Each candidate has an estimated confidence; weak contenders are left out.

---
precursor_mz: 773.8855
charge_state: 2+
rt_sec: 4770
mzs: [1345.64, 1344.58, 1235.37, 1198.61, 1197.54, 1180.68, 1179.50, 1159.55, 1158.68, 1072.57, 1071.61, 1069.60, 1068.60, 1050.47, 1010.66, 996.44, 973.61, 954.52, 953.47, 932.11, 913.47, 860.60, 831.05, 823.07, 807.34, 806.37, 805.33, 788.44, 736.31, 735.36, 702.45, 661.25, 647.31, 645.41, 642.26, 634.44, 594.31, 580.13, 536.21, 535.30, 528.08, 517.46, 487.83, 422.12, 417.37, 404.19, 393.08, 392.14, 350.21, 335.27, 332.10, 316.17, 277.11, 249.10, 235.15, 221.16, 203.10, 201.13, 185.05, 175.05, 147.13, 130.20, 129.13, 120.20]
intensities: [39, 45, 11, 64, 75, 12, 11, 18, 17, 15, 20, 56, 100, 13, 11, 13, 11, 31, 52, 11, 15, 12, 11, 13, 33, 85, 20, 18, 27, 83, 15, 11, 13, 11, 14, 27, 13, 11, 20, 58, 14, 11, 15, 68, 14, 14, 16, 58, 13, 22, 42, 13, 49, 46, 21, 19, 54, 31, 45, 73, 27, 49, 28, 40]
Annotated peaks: {"y1": 147.13, "y3": 335.27, "y4": 422.12, "y5": 535.30, "y6": 634.44, "y7": 735.36, "y8": 806.37, "y9": 953.47, "y10": 1068.60, "y11": 1197.54, "y12": 1344.58, "b2": 203.10, "b3": 350.21, "b5": 594.31, "b8": 913.47, "y1-H2O": 129.13, "y8-H2O": 788.44, "y10-H2O": 1050.47, "y11-H2O": 1179.50, "b2-H2O": 185.05, "b3-H2O": 332.10, "a2": 175.05, "y4-H2O or y8++": 404.19, "Imm-F": 120.20, "y5 M+1": 536.21, "y7 M+1": 736.31, "y8 M+1": 807.34, "y9 M+1": 954.52, "y10 M+1": 1069.60, "y11 M+1": 1198.61, "y12 M+1": 1345.64}
Likeliest peptide: TTFEDFATVISSTK [confident, 99%]
Error: +0.1 ppm
Matched intensity: 67%
Measured neutral mass: 1545.756 Da

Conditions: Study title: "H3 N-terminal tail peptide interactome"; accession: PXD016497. Organism(s): Xenopus laevis. The digest was prepared with trypsin. Instrument: Orbitrap Fusion; fragmentation: HCD. Fragments were measured at unit resolution, so match them within 0.5 m/z.